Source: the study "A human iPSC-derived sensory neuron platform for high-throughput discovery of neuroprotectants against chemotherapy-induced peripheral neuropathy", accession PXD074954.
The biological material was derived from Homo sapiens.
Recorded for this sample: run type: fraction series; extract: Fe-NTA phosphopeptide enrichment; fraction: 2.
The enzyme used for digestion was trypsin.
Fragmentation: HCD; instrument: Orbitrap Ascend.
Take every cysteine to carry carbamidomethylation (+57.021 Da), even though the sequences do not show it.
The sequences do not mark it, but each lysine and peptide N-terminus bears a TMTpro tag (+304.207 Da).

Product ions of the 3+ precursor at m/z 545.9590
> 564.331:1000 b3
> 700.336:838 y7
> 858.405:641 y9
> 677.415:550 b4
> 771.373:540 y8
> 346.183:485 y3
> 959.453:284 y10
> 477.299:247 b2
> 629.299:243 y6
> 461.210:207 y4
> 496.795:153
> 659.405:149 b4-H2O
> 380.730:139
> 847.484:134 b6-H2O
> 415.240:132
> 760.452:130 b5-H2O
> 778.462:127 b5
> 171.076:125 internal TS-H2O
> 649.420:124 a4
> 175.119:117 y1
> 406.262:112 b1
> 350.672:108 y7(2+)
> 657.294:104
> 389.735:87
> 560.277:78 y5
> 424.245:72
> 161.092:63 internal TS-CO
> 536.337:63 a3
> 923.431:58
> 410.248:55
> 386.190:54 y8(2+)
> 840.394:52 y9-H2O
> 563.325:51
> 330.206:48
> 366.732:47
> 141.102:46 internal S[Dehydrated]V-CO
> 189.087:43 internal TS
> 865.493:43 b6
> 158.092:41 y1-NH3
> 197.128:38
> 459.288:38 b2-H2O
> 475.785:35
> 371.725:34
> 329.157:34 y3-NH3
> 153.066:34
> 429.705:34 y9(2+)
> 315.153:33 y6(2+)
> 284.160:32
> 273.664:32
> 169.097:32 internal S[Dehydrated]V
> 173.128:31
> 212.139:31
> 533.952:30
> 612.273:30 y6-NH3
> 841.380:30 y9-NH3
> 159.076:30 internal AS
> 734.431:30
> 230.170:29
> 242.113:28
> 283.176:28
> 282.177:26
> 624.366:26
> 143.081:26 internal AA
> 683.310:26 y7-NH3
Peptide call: TASLTSAAS[Dehydrated]VDGNR
P(correct): 0.90
Competing matches: n/a
PTMs: dehydration on S9 | Molecular formula: C61[13C]7H115N19[15N]2O25 | Monoisotopic mass: 1634.8549 Da | Precursor mass error: +0.2 ppm | Intensity explained: 83% | Protein: Protein NDRG2 (NDRG2, Q9UN36) | Residues: 330-343 | Organism: Homo sapiens | Precursor neutral mass: 1634.855 Da | Order not fixed by the main ion series: G12-N13